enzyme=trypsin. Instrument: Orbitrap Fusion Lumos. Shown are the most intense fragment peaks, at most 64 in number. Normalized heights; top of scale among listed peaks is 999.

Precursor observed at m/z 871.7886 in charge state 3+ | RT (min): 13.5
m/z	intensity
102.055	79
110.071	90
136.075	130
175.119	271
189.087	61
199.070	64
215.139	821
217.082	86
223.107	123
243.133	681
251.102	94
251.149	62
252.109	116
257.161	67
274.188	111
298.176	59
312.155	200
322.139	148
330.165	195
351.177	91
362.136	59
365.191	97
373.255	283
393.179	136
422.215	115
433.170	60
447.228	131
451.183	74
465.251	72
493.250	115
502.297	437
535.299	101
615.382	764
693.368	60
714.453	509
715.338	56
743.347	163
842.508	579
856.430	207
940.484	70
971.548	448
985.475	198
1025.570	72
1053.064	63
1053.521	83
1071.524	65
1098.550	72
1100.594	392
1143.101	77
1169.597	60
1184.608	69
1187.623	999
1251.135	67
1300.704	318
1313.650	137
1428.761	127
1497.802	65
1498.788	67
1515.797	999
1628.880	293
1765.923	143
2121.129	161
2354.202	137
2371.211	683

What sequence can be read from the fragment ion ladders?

Precursor record: m/z 871.7886 | charge 3+ | neutral mass 2612.344 Da.

y series | from C-terminus | start H2O + H+ (19.018):
y1 175.119: +156.101 = R
y2 274.188: +99.069 = V
y3 373.255: +99.067 = V
y4 502.297: +129.042 = E
y5 615.382: +113.085 = L/I
y6 714.453: +99.071 = V
y7 842.508: +128.055 = Q
y8 971.548: +129.040 = E
y9 1100.594: +129.046 = E
y10 1187.623: +87.029 = S
y11 1300.704: +113.081 = L/I
y12 1428.761: +128.057 = Q
y13 1515.797: +87.036 = S
y14 1628.880: +113.083 = L/I
y15 1765.923: +137.043 = H
y ion 2371.211: +605.288 = unidentified residues
Gap between the last y ion and the whole peptide (MH+): 242.14 = a mass that would fit E + L/I, or K + N

Start at 1.007 (a proton) and follow the b series from the N-terminus:
b2 243.133: +242.126 = a mass that would fit E + L/I, or K + N
b3 330.165: +87.032 = S
b ion 985.475: +655.310 = unidentified residues
b ion 1098.550: +113.075 = L/I
b ion 1313.650: +215.100 = a mass that would fit N + T, or Q + S

From b 330.165, y 1765.923 and the neutral mass: 518.27 = unidentified residues

Together the steps give [242.126]S[518.27]HLSQLSEEQVLEVVR, with each open stretch written as its mass. Any L could be I.

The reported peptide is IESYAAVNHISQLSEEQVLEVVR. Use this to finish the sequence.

242.126 Da is IE, whose residues add up to 242.127.
518.27 Da is YAAVN, whose residues add up to 518.249.
The whole peptide comes to 2612.345 Da, against 2612.344 measured.

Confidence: 0.99
Matched peaks: {"175.119": "y1", "274.188": "y2", "373.255": "y3", "502.297": "y4", "615.382": "y5", "714.453": "y6", "842.508": "y7", "971.548": "y8", "1100.594": "y9", "1187.623": "y10", "1300.704": "y11", "1428.761": "y12", "1515.797": "y13", "1628.880": "y14", "1765.923": "y15", "940.484": "y16²⁺", "2121.129": "y19", "2371.211": "y21", "243.133": "b2", "330.165": "b3", "985.475": "b9", "1098.550": "b10", "1313.650": "b12", "257.161": "y2-NH3", "1169.597": "y10-H2O", "1497.802": "y13-H2O", "1498.788": "y13-NH3", "2354.202": "y21-NH3", "312.155": "b3-H2O", "215.139": "a2", "189.087": "internal ES-CO", "199.070": "internal ES-H2O", "217.082": "internal ES", "223.107": "internal SY-CO", "251.102": "internal SY", "251.149": "internal HI", "252.109": "internal NH", "322.139": "internal SYA", "351.177": "internal VNH", "365.191": "internal NHI", "393.179": "internal SYAA", "422.215": "internal AVNH", "451.183": "internal ESYA", "102.055": "immonium E", "110.071": "immonium H", "136.075": "immonium Y"}